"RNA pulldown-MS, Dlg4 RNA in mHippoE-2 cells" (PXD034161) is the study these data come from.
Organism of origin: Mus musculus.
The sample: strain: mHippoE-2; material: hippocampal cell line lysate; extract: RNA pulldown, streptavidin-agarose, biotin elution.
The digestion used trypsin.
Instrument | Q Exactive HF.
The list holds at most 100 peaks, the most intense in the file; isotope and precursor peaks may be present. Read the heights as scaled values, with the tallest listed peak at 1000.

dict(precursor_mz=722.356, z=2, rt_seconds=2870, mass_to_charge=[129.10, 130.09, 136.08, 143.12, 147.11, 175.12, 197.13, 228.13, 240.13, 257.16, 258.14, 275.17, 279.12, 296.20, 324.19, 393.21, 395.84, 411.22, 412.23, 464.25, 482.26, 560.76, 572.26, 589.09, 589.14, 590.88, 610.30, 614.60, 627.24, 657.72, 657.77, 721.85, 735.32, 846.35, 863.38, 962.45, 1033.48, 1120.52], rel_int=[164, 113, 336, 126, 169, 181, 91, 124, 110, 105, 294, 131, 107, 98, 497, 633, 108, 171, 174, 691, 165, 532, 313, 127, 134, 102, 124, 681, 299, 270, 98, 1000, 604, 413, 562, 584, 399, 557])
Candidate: [Gln->pyro-Glu]-QIVSAVQYC[Carbamidomethyl]HQK
Reliability: near certain, 99%
PTMs: cyclisation to pyroglutamate on the N-terminus and carbamidomethylation on C9
Monoisotopic mass: 1442.6976 Da
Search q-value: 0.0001
Measured neutral mass: 1442.697 Da
Order not fixed by the main ion series: Q1-I2
Assigned peaks:
464.25: b5-18
393.21: b4-18
735.32: y5
962.45: y7
863.38: y6
1120.52: y9
560.76: y9(2+)
324.19: b3
846.35: y6-17
1033.48: y8
136.08: Imm-Y
572.26: y4
258.14: y2-17
412.23: y3
411.22: b4
147.11: y1
482.26: b5
129.10: y1-18
275.17: y2
228.13: internal VQ
610.30: y10(2+)
130.09: y1-17
257.16: y2-18
296.20: a3
197.13: a2